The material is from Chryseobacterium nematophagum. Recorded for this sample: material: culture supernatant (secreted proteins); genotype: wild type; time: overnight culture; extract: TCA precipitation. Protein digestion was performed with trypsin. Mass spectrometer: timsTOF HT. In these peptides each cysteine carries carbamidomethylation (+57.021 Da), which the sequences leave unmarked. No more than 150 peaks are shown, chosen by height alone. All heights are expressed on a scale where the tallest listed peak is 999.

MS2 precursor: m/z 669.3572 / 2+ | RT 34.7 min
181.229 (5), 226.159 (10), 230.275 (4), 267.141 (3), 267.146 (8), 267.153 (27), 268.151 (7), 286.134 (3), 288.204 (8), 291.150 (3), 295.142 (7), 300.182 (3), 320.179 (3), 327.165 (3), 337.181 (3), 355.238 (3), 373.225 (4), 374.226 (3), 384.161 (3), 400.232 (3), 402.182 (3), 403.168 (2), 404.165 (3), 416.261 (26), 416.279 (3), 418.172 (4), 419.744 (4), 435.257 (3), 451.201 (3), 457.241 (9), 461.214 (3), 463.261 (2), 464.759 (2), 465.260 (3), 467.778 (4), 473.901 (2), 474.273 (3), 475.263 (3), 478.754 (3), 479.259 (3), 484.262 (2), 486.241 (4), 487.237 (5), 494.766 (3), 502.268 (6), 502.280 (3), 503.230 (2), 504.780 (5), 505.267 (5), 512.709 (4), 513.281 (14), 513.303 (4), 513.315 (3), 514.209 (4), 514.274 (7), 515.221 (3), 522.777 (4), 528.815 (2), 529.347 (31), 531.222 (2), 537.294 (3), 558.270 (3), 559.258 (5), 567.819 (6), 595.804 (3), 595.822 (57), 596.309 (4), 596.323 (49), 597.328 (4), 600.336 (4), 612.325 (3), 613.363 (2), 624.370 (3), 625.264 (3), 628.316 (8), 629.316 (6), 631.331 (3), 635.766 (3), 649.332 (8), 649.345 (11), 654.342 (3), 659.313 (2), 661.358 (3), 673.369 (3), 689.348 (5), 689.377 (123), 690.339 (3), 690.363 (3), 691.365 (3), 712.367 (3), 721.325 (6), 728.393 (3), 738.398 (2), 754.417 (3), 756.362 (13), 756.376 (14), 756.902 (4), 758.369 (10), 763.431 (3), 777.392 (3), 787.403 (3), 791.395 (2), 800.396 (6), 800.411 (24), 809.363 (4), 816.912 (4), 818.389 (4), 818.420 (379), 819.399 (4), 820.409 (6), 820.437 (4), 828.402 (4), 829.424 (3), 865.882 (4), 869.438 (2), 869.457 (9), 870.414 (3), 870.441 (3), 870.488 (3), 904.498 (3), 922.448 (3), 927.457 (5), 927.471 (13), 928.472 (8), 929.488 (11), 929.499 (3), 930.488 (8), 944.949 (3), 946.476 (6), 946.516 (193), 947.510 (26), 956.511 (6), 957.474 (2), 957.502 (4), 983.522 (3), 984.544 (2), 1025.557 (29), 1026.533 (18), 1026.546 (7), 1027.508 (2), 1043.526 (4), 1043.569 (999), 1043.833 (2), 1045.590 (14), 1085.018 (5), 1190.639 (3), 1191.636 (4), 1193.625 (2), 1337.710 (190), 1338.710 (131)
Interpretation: FFPKECLQIR
Confidence in the match: 0.99
Lower-ranked matches: none
Formula: C62H96N16O15S
Matched intensity: 83%
Bonds covered: 8 of 9
Neutral mass: 1336.700 Da
Residues whose order the peaks leave open: I9-R10
Peak assignments: 1043.569: y8 | 818.420: y6 | 946.516: y7 | 1337.710: p | 1338.710: p 13C | 689.377: y5 | 595.822: y9++ | 596.323: y9++ 13C | 529.347: y4 | 1025.557: y8-H2O | 267.153: a2 | 416.261: y3 | 800.411: y6-H2O | 1026.533: y8-NH3 | 513.281: y8-H2O++ | 756.376: int(PKECLQ) | 929.488: y7-NH3 | 288.204: y2 | 930.488: y7-NH3 13C | 649.332: b5 | 628.316: int(PKECL) | 295.142: b2 | 629.316: int(PKECL) 13C | 502.268: int(FPKE) | 373.225: int(FPK) | 809.363: b6 | 1191.636: y9 13C | 402.182: int(CLQ) | 631.331: b5-H2O | 922.448: b7 | 355.238: int(LQI) | 1190.639: y9 | 502.280: b4-H2O | 403.168: int(ECL) | 464.759: y7-H2O++ | 531.222: int(ECLQ)